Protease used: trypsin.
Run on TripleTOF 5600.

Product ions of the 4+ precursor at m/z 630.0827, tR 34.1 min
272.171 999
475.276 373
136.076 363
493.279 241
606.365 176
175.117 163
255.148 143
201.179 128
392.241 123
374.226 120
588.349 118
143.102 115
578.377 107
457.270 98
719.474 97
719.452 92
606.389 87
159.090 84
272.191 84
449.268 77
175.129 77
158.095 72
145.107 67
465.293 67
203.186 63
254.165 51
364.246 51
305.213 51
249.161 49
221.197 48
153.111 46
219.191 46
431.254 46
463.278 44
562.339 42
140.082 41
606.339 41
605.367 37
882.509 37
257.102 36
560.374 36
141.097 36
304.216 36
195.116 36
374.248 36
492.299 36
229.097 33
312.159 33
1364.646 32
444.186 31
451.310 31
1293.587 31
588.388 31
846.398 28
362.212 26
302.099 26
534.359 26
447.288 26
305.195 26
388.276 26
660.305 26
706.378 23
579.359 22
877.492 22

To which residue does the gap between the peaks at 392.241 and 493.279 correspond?
Gap: 101.038 | Match: threonine (T) | Residue mass: 101.048

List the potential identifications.
[iTRAQ8plex]-STILYAGNDK[iTRAQ8plex]WC[Carbamidomethyl]LDPR [99%]

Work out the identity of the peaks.
| m/z | ion |
|---|---|
| 136.076 | imm. Y |
| 158.095 | y_1-NH3 |
| 159.090 | imm. W |
| 175.117 | y_1 |
| 255.148 | y_2-NH3 |
| 272.171 | y_2 |
| 364.246 | a_1 |
| 392.241 | b_1 |
| 465.293 | a_2 |
| 475.276 | b_2-H2O |
| 493.279 | b_2 |
| 578.377 | a_3 |
| 588.349 | b_3-H2O |
| 606.365 | b_3 |
| 660.305 | y_5 |
| 719.452 | b_4 |
| 846.398 | y_6 |
| 882.509 | b_5 |

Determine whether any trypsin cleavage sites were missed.
No cut occurred after K10, so the count is 1.